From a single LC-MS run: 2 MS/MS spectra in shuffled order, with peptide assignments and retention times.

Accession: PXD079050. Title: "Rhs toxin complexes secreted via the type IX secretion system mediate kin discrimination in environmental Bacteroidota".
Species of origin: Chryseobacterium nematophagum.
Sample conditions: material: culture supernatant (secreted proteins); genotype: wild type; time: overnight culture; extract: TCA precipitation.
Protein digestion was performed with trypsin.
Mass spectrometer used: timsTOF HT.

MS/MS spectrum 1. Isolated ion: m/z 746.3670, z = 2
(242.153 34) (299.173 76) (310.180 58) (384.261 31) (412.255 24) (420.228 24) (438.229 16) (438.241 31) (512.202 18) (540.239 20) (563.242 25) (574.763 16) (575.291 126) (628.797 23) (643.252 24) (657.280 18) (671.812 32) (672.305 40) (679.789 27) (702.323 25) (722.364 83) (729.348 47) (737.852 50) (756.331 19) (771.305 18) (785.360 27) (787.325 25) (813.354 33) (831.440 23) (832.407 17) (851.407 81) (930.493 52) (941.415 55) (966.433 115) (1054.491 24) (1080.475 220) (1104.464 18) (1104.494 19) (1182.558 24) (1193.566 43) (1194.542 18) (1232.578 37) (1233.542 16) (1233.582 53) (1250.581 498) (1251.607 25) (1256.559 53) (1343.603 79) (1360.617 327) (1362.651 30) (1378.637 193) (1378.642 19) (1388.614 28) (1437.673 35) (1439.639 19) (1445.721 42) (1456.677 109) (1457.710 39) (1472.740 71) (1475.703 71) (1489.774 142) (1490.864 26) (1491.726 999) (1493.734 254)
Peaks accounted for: 310.18 is y2 +YK, 438.23 is y3 +Q, 575.29 is y4 +H, 722.36 is y5 +F, 851.41 is y6 +E, 966.43 is y7 +N(deam), 1080.48 is y8 +N, 1193.57 is y9 +L, 1250.58 is y10 +G, 1378.64 is y11 +Q, 242.15 is b2 +IQ, 299.17 is b3 +G, 412.26 is b4 +L, 1054.49 is b9, 1182.56 is b10 +Q, 420.23 is y3-H2O, 1232.58 is y10-H2O, 1233.54 is y10-NH3, 1360.62 is y11-H2O, 384.26 is a4, 737.85 is p-NH3 2+, 1491.73 is p, 1233.58 is y10-H2O 13C
Peptide matches:
* IQGLNN(deam)EFHQYK, firm, 98%
RT (min): 30.9

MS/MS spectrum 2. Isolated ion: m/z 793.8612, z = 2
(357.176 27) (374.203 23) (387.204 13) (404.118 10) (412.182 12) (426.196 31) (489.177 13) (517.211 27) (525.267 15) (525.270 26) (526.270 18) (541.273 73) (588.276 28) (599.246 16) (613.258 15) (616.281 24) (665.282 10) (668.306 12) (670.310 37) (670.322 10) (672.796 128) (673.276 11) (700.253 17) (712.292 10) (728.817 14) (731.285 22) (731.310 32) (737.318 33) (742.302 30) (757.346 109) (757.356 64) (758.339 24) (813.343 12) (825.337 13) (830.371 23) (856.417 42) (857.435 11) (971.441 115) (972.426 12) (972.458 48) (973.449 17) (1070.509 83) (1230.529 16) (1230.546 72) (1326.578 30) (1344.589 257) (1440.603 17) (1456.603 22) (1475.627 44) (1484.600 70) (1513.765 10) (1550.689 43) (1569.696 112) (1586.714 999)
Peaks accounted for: 541.27 is y4, 670.31 is y5 +E, 757.35 is y6 +S, 856.42 is y7 +V, 971.44 is y8 +D, 1070.51 is y9 +V, 1230.55 is y10 +C(cam), 1344.59 is y11 +N, 672.80 is y11 2+, 737.32 is y12 2+ +E, 357.18 is b3 +LEN, 517.21 is b4 +C(cam), 616.28 is b5 +V, 731.31 is b6 +D, 830.37 is b7 +V, 1440.60 is b12, 1326.58 is y11-H2O, 1456.60 is y12-NH3, 599.25 is b5-NH3, 813.34 is b7-NH3, 712.29 is b12-NH3 2+, 1586.71 is p, 489.18 is NC(cam)VD internal
Peptide matches:
* LENC(cam)VDVSEHQEK, firm, 99%
RT (min): 21.1